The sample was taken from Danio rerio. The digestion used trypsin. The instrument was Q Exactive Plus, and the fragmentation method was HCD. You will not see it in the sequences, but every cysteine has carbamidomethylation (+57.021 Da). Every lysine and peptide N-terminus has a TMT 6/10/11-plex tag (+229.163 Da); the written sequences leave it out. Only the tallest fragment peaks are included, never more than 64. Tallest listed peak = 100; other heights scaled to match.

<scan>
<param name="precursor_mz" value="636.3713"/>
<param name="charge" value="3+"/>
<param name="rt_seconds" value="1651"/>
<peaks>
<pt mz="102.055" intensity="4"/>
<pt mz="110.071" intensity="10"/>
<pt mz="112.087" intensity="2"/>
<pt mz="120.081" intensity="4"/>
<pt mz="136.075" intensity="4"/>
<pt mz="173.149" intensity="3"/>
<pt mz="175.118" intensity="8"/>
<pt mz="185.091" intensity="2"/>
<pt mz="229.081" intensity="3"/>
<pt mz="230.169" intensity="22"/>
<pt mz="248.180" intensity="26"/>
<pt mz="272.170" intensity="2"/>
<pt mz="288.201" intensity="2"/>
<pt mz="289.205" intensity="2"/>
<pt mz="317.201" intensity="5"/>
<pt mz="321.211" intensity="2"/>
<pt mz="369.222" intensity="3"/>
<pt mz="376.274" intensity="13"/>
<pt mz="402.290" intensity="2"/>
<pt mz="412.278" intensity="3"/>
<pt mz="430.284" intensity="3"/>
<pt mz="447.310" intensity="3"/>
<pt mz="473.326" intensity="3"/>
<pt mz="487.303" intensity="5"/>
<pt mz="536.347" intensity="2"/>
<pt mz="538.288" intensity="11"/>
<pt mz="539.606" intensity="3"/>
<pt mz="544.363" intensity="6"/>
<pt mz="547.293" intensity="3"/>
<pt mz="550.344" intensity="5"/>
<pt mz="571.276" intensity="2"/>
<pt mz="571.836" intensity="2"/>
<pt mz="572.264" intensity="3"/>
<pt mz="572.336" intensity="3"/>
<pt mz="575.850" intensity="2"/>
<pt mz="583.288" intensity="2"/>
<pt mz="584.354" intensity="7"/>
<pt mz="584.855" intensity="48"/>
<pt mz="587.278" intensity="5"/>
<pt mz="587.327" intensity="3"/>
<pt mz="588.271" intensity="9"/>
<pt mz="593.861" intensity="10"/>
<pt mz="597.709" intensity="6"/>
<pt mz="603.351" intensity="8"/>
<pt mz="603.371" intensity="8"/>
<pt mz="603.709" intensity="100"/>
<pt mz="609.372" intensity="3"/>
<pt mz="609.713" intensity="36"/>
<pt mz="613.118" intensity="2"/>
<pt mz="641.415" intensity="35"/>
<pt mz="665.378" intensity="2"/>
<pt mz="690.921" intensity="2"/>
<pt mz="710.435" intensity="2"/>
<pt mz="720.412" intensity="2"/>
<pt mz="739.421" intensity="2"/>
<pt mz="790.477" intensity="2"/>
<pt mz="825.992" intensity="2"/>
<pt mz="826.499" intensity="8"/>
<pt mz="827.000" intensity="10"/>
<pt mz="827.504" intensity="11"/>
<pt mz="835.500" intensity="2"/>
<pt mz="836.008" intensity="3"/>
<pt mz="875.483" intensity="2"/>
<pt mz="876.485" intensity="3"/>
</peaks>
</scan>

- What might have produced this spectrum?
    SIGPASKS(+79.97)PPAK - 0.98

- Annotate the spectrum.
  y1 at 376.274; y2 at 447.310; y3 at 544.363; y4 at 641.415; y4 2+ at 321.211; b1 at 317.201; b2 at 430.284; b3 at 487.303; b4 at 584.354; b7 2+ at 550.344; y5-H3PO4 at 710.435; b2-H2O at 412.278; b8-H3PO4 2+ at 584.855; a1 at 289.205; a2 at 402.290; prec-H3PO4 3+ at 603.709; tag ion at 230.169

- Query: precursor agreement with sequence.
  With a calculated m/z of 636.3705, the error comes to +1.2 ppm.

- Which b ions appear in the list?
  b1, b2, b3, b4 and b7.

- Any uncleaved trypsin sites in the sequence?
  Count: 1. Location: after K7.